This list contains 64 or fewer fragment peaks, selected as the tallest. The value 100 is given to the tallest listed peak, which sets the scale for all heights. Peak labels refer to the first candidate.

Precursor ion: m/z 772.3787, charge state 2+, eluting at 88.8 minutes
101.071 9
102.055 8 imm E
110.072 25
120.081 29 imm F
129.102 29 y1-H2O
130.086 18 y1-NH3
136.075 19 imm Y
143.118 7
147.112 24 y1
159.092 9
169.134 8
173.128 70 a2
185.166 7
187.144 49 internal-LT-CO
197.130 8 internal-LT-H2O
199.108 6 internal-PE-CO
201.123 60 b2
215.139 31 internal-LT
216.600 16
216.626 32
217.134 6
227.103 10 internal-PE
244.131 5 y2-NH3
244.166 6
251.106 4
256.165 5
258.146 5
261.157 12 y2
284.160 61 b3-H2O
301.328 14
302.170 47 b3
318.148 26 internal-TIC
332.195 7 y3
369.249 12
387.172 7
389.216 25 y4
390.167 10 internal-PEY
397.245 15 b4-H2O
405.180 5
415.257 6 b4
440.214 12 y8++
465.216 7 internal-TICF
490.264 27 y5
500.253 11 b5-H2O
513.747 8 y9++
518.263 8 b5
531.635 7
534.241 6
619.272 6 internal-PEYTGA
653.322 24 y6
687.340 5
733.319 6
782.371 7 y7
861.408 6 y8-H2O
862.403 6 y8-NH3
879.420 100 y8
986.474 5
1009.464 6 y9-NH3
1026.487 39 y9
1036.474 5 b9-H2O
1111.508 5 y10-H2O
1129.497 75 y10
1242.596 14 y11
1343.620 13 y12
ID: SLTICFPEYTGANK (secure)
Modifications: none
Formula: C69H106N16O22S
Calculated monoisotopic mass: 1542.7388 Da
Error: +2.6 ppm
Matched intensity: 82%
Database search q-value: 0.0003
Taxon: Mus musculus
Observed mass: 1542.743 Da
Cleavage: one end was not made by the enzyme

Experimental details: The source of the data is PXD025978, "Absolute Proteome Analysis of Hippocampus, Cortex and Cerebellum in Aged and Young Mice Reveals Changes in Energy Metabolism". The sample material stems from Mus musculus. Experimental condition: strain: C57BL/10J; extract: SDS lysate, MED FASP LysC and trypsin digest. The protease here was trypsin. Instrument: Q Exactive HF; fragmentation: HCD.